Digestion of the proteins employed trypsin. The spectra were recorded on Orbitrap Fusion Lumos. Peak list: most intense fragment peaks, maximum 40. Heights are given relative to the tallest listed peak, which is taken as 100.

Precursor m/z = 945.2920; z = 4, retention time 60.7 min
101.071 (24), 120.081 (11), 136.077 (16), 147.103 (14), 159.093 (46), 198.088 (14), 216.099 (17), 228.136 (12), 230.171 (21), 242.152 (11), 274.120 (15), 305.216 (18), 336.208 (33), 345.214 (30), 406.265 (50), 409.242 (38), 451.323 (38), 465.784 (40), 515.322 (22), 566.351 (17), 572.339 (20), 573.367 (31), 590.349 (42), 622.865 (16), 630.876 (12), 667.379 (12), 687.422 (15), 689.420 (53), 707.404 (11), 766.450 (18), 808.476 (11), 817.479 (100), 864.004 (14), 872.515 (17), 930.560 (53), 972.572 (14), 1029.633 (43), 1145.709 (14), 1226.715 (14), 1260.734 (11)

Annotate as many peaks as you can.
101.071 Q immonium, 120.081 F immonium, 136.077 Y immonium, 159.093 W immonium, 198.088 internal QS-H2O, 216.099 internal QS, 228.136 internal VQ, 242.152 internal QL, 274.120 internal SW, 305.216 tag ion, 406.265 b(1), 451.323 y(1), 566.351 y(2), 572.339 b(3)-H2O, 573.367 y(4)++, 590.349 b(3), 630.876 y(5)++, 687.422 y(6)++, 689.420 b(4), 808.476 y(8)++, 817.479 b(5), 864.004 y(9)-NH3++, 872.515 y(9)++, 930.560 b(6), 972.572 y(11)++, 1029.633 b(7), 1226.715 b(9)-H2O

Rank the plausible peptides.
[TMTpro]-TPSVQLVQSWYIQSLQELLDFK[TMTpro]DK[TMTpro]
Confidence: firm, 99%

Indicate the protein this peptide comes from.
[Pyruvate dehydrogenase (acetyl-transferring)] kinase isozyme 1, mitochondrial (Pdk1, Q8BFP9), residues 104 to 127.

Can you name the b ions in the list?
b1, b3, b4, b5, b6 and b7.

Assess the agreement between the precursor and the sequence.
theoretical_mz=945.2866; error=+5.7 ppm.

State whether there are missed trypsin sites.
n = 1; after K22.